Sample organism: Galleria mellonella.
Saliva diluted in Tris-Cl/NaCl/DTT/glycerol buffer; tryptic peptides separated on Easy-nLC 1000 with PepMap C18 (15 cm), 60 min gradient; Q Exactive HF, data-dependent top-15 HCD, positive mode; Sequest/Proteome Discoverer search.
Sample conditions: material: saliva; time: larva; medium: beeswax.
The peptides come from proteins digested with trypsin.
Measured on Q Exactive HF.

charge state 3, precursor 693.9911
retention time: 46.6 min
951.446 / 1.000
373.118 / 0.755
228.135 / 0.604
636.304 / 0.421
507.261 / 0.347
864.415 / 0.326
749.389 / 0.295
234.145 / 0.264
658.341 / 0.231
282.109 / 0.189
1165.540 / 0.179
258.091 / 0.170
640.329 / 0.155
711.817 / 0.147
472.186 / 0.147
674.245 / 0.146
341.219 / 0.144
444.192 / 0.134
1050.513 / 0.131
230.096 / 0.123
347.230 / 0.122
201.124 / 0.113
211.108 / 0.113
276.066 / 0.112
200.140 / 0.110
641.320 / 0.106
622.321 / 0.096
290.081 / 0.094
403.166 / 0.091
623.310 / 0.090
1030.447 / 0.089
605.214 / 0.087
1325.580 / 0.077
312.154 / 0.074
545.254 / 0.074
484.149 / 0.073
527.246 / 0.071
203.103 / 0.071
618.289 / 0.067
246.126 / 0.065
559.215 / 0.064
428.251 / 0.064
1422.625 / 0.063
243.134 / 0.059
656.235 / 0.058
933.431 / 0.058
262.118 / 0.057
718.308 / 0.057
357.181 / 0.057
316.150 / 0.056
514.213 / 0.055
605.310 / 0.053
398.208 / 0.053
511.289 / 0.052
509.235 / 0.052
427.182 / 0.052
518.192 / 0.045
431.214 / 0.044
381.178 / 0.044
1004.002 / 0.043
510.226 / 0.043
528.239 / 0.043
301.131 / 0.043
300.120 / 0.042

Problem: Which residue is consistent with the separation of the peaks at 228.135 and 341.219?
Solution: Gap: 113.084 | Match: leucine or isoleucine (L/I) | Residue mass: 113.084

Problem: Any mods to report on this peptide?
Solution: Yes: carbamidomethylation on C8 and carbamidomethylation on C15.

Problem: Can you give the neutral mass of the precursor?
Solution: 2078.951 Da. Working: subtract the proton mass 1.00728 from the m/z, then multiply by 3.

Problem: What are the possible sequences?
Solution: {"LNLSTEPC[+57.0215]DVSDIEC[+57.0215]ISK": 0.99}

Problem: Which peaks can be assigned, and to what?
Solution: 200.140 (a2), 201.124 (LS internal), 211.108 (b2-NH3), 228.135 (b2), 230.096 (PC[+57.0215]-CO internal), 234.145 (y2), 243.134 (IE internal), 258.091 (PC[+57.0215] internal), 276.066 (C[+57.0215]D internal), 290.081 (EC[+57.0215] internal), 316.150 (SDI internal), 341.219 (b3), 347.230 (y3), 373.118 (PC[+57.0215]D internal), 403.166 (IEC[+57.0215] internal), 428.251 (b4), 431.214 (LSTE internal), 472.186 (PC[+57.0215]DV internal), 507.261 (y4), 511.289 (b5-H2O), 518.192 (DIEC[+57.0215] internal), 559.215 (PC[+57.0215]DVS internal), 618.289 (y5-H2O), 636.304 (y5), 640.329 (b6-H2O), 641.320 (b6-NH3), 658.341 (b6), 674.245 (PC[+57.0215]DVSD internal), 711.817 (y12^2), 749.389 (y6), 864.415 (y7), 933.431 (y8-H2O), 951.446 (y8), 1030.447 (b9), 1050.513 (y9), 1165.540 (y10), 1325.580 (y11), 1422.625 (y12)

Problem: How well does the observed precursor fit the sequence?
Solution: +0.7 ppm, based on a calculated m/z of 693.9906.